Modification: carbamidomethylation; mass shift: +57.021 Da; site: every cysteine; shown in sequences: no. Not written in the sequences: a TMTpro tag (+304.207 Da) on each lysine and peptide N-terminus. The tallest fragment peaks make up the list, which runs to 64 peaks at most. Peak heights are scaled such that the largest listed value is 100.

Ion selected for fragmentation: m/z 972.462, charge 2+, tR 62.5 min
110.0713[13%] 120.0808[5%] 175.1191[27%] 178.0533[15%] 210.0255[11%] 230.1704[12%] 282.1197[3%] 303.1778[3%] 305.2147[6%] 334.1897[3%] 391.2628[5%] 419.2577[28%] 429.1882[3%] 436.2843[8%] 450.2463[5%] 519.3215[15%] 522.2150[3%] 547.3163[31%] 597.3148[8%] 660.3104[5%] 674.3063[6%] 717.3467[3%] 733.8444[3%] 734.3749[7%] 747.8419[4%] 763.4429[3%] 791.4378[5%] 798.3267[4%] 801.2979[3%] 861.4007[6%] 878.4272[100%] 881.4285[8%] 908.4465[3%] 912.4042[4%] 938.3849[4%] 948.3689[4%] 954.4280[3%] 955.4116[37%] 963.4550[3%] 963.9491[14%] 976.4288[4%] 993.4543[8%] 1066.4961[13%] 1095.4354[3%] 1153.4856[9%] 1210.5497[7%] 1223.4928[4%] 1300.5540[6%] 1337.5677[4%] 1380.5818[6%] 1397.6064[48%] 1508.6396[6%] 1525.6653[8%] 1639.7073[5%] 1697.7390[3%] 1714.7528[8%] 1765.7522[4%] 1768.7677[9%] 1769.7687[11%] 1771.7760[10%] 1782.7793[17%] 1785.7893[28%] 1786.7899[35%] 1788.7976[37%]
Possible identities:
  NQPFCDGSHFFQR	99%
Modifications: only the fixed ones | Formula: C80[13C]7H123N23[15N]2O24S | Theoretical neutral mass: 1942.9069 Da | Bond coverage: 11 of 12 | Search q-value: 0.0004 | Species: Mus musculus | Order not shown by the fragments: G7-S8
Fragment ions: 878.4272 is y_7; 1397.6064 is y_11; 547.3163 is b_2; 419.2577 is b_1; 175.1191 is y_1; 519.3215 is a_2; 963.9491 is precursor-NH3++; 110.0713 is immonium H; 1066.4961 is b_6; 1153.4856 is y_9; 597.3148 is y_4; 993.4543 is y_8; 1525.6653 is y_12; 734.3749 is y_5; 1210.5497 is b_8; 674.3063 is b_9++; 305.2147 is tag ion; 861.4007 is y_7-NH3; 1300.5540 is y_10; 1380.5818 is y_11-NH3; 1508.6396 is y_12-NH3; 450.2463 is y_3; 391.2628 is a_1; 120.0808 is immonium F; 791.4378 is b_4; 747.8419 is b_10++; 976.4288 is y_8-NH3; 963.4550 is precursor-H2O++; 429.1882 is GSHF internal; 717.3467 is y_5-NH3; 303.1778 is y_2; 282.1197 is GSH internal; 763.4429 is a_4

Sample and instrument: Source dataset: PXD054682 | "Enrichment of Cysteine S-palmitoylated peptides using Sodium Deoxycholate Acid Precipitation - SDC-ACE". Species listed for the study: Acyrthosiphon pisum and Mus musculus. Conditions of this sample: material: tissue membrane protein fraction (pooled TMT mix of six tissues); tmt channels: kidney, heart, brain, liver, brown adipose tissue, white adipose tissue (2 replicates each), tissue mixture; extract: SDC-ACE enriched de-palmitoylated peptides; method: TMTpro labelling, high pH RP fractionation, Orbitrap Exploris 480, HCD; fraction: high pH fraction 04. Enzyme used for proteolysis: trypsin. For these spectra the fragmentation method was HCD.